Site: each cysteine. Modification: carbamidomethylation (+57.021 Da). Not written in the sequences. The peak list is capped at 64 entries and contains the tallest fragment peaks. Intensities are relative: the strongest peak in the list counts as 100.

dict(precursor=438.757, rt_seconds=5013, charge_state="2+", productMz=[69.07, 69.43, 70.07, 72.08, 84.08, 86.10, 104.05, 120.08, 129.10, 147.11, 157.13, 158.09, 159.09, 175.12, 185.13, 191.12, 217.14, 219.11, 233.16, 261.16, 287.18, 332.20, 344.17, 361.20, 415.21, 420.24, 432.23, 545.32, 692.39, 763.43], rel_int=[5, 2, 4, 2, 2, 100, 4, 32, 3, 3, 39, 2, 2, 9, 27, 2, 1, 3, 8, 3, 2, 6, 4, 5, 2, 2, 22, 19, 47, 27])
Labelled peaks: y1 +R 175.12; y2 +W 361.20; y3 +A 432.23; y4 +L 545.32; y5 +F 692.39; y6 +A 763.43; b2 +IA 185.13; b3 +F 332.20; y1-NH3 158.09; y2-NH3 344.17; y3-NH3 415.21; a2 157.13; int AF-CO 191.12; int AF 219.11; int FL-CO 233.16; int FL 261.16; imm. L/I 86.10; imm. F 120.08; imm. W 159.09
Best hit: IAFLAWR - almost certain
Modified residues: none
Elemental formula: C44H65N11O8
Monoisotopic mass: 875.5018 Da
Explained intensity: 92%
Protein match: Glutamine-dependent NAD(+) synthetase (nadE, A0A3G8M791)
Residues: 585-591
Residues the ladder does not order: none

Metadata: Species sampled: Methylocystis hydrogenophila. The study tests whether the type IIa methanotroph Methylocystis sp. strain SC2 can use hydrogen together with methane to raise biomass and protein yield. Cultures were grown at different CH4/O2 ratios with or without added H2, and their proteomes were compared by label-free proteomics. Sample details: strain: SC2; material: cells. The digestion used trypsin. The instrument used was Q Exactive.